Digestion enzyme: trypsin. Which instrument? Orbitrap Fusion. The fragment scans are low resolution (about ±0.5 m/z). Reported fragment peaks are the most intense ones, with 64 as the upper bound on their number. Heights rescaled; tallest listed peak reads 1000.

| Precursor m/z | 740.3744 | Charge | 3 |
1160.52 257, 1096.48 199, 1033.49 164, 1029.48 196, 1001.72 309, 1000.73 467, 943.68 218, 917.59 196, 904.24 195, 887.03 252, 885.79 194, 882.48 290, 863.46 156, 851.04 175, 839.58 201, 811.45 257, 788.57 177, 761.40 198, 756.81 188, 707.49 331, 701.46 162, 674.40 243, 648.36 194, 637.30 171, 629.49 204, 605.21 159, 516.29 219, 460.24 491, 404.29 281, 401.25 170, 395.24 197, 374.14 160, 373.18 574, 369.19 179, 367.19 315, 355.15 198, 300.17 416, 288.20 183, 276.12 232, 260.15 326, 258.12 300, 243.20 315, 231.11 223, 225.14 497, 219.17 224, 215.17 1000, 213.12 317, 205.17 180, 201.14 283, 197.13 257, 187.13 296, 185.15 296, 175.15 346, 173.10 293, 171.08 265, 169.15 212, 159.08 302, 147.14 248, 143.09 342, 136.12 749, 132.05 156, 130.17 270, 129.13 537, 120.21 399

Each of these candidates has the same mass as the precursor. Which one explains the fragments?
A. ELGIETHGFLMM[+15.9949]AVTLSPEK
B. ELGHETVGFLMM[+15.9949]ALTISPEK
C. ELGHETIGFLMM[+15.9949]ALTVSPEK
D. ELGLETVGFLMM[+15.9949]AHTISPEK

Answer: D, ELGLETVGFLMM[+15.9949]AHTISPEK. Looking at matched b and y ions, we get 12 for A, 10 for B, 9 for C and 17 for D.

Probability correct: 90%
Other contenders: ELGLETVGFLM[+15.9949]MAHTISPEK (prob. 10%)
Peak annotations under the best match:
120.21: imm. F
129.13: y1-H2O
147.14: y1
187.13: y3++
215.17: a2
225.14: b2-H2O
243.20: b2
258.12: y2-H2O
276.12: y2
300.17: b3
373.18: y3
374.14: y3 13C
395.24: b4-H2O
460.24: y4
637.30: y11++
674.40: y6
811.45: y7
839.58: y15++
882.48: y8
904.24: y16++
1029.48: y9
1160.52: y10